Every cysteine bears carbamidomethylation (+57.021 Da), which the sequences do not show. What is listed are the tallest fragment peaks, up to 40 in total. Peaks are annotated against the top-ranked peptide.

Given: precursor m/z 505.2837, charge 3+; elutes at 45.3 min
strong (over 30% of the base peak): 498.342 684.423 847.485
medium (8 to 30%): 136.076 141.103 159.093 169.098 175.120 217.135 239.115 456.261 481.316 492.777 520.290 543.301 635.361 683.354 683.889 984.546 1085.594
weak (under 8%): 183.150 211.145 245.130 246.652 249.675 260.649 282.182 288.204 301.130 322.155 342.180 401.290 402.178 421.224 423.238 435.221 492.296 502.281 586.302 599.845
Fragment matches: y1 at 175.120 | y2 at 288.204 | y3 at 401.290 | y4 at 498.342 | y4 2+ at 249.675 | y5 at 684.423 | y6 at 847.485 | y7 at 984.546 | y7 2+ at 492.777 | y8 at 1085.594 | y8 2+ at 543.301 | y9 2+ at 599.845 | y10 2+ at 635.361 | y11 2+ at 683.889 | y11 3+ at 456.261 | b2 at 245.130 | y4-NH3 at 481.316 | a2 at 217.135 | internal PA-CO at 141.103 | internal PA at 169.098 | internal PL-CO at 183.150 | internal PL at 211.145 | internal TH at 239.115 | internal PAL at 282.182 | internal HY at 301.130 | internal THY at 402.178 | internal ALTH at 423.238 | internal PALTH at 520.290 | internal PALTHY at 683.354 | imm(Y) at 136.076 | imm(W) at 159.093
Rank 1: FPALTHYWPLIR, probability 99%
Modified residues: none
Molecular formula: C76H108N18O15
Monoisotopic mass: 1512.8242 Da
Mass error: +3.4 ppm
Explained intensity: 91%
Cleavages seen: 11 of 11
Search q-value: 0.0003
Source protein: Mineralization regulator ANKH (ANKH, Q9HCJ1)
Residues: 4-15
Residues the ladder does not order: none

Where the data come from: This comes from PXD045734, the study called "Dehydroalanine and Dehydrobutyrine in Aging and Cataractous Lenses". This one is from Homo sapiens. Conditions of this sample: material: lens fiber cells; extract: urea-insoluble fraction. Proteins were cut into peptides with trypsin. Spectra were acquired by HCD fragmentation; the instrument was Q Exactive.